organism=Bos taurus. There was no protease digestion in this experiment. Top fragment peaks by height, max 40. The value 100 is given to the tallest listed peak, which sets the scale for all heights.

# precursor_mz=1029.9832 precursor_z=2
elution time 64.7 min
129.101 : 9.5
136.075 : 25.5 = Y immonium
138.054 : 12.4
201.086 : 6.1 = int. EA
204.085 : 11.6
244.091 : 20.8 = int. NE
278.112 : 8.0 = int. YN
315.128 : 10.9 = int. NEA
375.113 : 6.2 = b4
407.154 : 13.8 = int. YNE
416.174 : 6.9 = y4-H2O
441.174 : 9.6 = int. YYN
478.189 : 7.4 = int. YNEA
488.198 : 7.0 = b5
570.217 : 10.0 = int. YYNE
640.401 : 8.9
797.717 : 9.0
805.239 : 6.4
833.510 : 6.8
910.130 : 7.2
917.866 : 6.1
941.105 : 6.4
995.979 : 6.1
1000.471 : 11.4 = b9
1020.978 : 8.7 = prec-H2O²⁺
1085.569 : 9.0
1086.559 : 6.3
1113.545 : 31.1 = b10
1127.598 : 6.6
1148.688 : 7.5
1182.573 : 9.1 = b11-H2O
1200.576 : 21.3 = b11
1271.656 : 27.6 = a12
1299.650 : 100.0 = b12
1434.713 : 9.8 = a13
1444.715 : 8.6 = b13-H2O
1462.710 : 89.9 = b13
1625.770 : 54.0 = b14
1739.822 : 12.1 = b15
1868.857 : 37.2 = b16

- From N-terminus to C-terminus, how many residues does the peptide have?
  18 residues long.

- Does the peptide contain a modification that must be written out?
  No, none.

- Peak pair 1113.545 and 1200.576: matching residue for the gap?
  The residue matching the gap of 87.031 is serine (S), residue mass 87.032.

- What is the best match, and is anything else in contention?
  GDSDLQLDRISVYYNEAT
Estimated probability: 99%

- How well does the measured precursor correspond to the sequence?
  Theoretical m/z = 1029.9844, thus error = -1.1 ppm.